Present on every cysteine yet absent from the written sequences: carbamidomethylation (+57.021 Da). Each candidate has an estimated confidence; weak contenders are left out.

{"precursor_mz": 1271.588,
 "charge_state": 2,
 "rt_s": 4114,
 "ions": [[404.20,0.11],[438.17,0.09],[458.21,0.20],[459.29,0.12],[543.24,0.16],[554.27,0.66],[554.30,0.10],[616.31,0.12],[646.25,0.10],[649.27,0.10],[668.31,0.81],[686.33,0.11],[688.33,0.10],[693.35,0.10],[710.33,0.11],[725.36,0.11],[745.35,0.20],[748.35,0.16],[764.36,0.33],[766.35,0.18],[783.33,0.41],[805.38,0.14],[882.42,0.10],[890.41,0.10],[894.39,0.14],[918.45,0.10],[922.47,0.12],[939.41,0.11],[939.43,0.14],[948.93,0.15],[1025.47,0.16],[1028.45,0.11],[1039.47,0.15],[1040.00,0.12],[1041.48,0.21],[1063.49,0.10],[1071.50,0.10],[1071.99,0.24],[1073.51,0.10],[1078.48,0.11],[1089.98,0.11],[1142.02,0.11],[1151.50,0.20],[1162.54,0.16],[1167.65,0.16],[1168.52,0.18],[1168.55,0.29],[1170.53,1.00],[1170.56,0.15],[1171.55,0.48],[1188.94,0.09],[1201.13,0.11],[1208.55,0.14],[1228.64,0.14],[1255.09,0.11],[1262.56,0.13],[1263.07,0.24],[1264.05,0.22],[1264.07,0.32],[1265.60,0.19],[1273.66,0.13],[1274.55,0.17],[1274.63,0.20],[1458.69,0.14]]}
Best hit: TTPTGWTLDQCIQTGVDNPGHPF
Confidence in the match: very likely, 90%
PTMs: only the fixed ones; Molecular formula: C111H164N30O37S; Intensity explained: 36%; Bonds covered: 9 of 22; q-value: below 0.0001; Termini: one end was not made by the enzyme; Stretches of unproven order: P3-T4, G5-T7, L8-I12, Q13-T14, P19-F23
Identified fragments: {"554.27": "y5", "668.31": "y6", "745.35": "b7", "783.33": "y7", "882.42": "y8", "890.41": "y16-H2O^2", "939.43": "y9", "1071.50": "y19^2", "1151.50": "y11-NH3", "1168.55": "y11", "1170.53": "y21^2", "1262.56": "prec-H2O^2", "1263.07": "prec-NH3^2"}

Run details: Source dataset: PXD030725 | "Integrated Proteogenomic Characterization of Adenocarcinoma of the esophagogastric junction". Sample: Homo sapiens. Experimental condition: material: esophagogastric junction tissue. The enzyme used for digestion was trypsin. Acquired on autoflex.